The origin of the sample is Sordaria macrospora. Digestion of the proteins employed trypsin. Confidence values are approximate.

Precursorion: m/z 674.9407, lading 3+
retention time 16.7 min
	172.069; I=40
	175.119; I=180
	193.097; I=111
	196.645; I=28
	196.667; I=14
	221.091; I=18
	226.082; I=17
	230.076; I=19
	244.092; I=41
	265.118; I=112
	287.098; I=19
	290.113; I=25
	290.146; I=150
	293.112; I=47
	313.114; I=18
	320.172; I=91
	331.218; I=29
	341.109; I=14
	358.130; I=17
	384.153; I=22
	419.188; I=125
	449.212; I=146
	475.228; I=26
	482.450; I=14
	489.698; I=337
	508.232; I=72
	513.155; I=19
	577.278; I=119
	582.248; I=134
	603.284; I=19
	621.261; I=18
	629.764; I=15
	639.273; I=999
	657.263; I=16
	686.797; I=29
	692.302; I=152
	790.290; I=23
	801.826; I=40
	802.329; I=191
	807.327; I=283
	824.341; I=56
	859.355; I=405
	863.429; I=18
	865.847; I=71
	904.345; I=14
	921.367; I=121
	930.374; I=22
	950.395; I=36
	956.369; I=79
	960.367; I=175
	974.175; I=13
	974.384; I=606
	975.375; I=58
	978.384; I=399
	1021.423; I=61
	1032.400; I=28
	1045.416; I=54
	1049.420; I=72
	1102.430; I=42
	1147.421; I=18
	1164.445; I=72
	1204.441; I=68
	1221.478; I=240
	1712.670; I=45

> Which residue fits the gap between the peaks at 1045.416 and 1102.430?
The peaks are 57.014 apart, matching glycine (G) with residue mass 57.021.

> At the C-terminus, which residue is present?
R = arginine.

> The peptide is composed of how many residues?
The peptide is 17 residues long.

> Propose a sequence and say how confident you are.
RYEQDDNGADGYGYEDR
Reliability: 99%

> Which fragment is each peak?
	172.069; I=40 ?
	175.119; I=180 y1
	193.097; I=111 internal GY-CO
	196.645; I=28 ?
	196.667; I=14 ?
	221.091; I=18 internal GY
	226.082; I=17 ?
	230.076; I=19 internal DN
	244.092; I=41 internal QD
	265.118; I=112 internal YE-CO
	287.098; I=19 internal DNG
	290.113; I=25 ?
	290.146; I=150 y2
	293.112; I=47 internal YE
	313.114; I=18 ?
	320.172; I=91 b2
	331.218; I=29 ?
	341.109; I=14 ?
	358.130; I=17 ?
	384.153; I=22 internal YGY
	419.188; I=125 y3
	449.212; I=146 b3
	475.228; I=26 ?
	482.450; I=14 ?
	489.698; I=337 b8 2+
	508.232; I=72 ?
	513.155; I=19 ?
	577.278; I=119 b4
	582.248; I=134 y4
	603.284; I=19 ?
	621.261; I=18 y5-H2O
	629.764; I=15 ?
	639.273; I=999 y5
	657.263; I=16 y12-H2O 2+
	686.797; I=29 ?
	692.302; I=152 b5
	790.290; I=23 b6-NH3
	801.826; I=40 ?
	802.329; I=191 y6
	807.327; I=283 b6
	824.341; I=56 ?
	859.355; I=405 y7
	863.429; I=18 ?
	865.847; I=71 ?
	904.345; I=14 b7-NH3
	921.367; I=121 b7
	930.374; I=22 ?
	950.395; I=36 a8
	956.369; I=79 y8-H2O
	960.367; I=175 b8-H2O
	974.175; I=13 ?
	974.384; I=606 y8
	975.375; I=58 ?
	978.384; I=399 b8
	1021.423; I=61 ?
	1032.400; I=28 b9-NH3
	1045.416; I=54 y9
	1049.420; I=72 b9
	1102.430; I=42 y10
	1147.421; I=18 b10-NH3
	1164.445; I=72 b10
	1204.441; I=68 b11-NH3
	1221.478; I=240 b11
	1712.670; I=45 ?

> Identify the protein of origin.
Uncharacterized protein (SMACR_02856, A0A8S8ZPR3), residues 697 to 713.